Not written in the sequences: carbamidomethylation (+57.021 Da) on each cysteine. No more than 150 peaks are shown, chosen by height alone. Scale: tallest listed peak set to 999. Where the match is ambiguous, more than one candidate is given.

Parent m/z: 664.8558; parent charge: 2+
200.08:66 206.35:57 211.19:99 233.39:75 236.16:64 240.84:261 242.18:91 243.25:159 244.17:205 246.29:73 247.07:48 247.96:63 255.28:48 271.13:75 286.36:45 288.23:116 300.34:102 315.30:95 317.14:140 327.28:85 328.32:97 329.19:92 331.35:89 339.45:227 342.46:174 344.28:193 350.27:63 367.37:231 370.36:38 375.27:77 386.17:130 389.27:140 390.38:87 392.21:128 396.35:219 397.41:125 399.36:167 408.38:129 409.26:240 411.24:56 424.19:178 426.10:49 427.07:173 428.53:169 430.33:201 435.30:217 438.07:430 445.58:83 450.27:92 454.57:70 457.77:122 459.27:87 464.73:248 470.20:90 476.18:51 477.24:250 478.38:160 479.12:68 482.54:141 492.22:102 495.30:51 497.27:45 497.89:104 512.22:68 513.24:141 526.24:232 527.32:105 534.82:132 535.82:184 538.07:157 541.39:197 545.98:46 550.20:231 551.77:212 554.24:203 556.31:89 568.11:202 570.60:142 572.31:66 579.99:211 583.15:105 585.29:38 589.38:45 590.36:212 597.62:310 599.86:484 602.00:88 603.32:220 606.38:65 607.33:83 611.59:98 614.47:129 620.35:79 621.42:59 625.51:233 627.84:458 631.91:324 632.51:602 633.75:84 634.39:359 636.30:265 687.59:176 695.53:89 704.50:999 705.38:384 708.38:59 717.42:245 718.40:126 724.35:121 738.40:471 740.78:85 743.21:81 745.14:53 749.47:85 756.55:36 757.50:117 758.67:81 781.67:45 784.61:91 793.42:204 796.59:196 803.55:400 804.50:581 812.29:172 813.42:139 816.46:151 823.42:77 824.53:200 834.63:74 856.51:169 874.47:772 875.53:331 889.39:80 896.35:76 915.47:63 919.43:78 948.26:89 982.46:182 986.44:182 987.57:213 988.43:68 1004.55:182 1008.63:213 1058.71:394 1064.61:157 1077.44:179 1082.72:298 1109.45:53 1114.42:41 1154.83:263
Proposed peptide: AQAALAVNICAAR (99%)
Chemical formula: C55H97N19O17S | Calculated monoisotopic mass: 1327.7031 Da | Bond coverage: 11 of 12 | Precursor neutral mass: 1327.697 Da | Order taken from the database: A1-Q2
Peak identities:
mz,ion
200.08,b2
243.25,a3
246.29,y2
271.13,b3
317.14,y3
342.46,b4
438.07,y8^2
477.24,y4
590.36,y5
625.51,b7
704.50,y6
705.38,y6 M+1
803.55,y7
834.63,b9-H2O
874.47,y8
875.53,y8 M+1
987.57,y9
988.43,y9 M+1
1058.71,y10
1154.83,b12

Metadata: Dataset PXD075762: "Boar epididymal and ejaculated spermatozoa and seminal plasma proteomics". Source organism: Sus scrofa domesticus. Sample conditions: strain: Pietrain; material: epididymal spermatozoa; health: mature fertile; fraction: gel band 20; extract: SDS extraction, SDS-PAGE in-gel tryptic digest. Proteins were subjected to digestion with trypsin. Fragmentation was carried out by CID, with LTQ Orbitrap Velos as the instrument. MS2 resolution: low (0.5 m/z tolerance).